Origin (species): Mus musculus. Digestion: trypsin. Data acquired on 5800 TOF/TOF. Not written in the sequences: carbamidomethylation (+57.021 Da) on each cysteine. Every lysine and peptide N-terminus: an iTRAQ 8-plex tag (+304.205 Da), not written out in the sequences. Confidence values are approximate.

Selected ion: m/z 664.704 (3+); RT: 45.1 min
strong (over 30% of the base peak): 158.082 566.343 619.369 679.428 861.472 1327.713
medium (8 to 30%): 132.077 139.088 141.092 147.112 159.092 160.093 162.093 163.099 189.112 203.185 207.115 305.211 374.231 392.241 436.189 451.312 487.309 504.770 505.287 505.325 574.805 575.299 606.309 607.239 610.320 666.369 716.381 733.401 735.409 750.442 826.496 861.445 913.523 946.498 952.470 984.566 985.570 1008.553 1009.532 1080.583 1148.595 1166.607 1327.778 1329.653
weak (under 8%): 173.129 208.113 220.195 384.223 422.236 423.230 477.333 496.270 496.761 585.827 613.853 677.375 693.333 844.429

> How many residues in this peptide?
A total of 12 residues.

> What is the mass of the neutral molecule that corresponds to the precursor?
Computed: 1991.090 Da. Method: (m/z − 1.00728) × 3.

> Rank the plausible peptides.
1. SLNNQFASFIDK, 99%

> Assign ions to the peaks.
{"566.34": "y2", "679.43": "y3", "861.47": "b5", "619.37": "b3", "826.50": "y4", "505.33": "b2", "913.52": "y5", "451.31": "y1", "733.40": "b4", "716.38": "b4-17", "487.31": "b2-18", "392.24": "b1", "984.57": "y6", "305.21": "cleaved tag", "1148.60": "b8-18", "1166.61": "b8", "477.33": "a2"}

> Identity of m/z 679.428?
The peak at m/z 679.428 belongs to y3, i.e. the last 3 residues (IDK), charge 1+.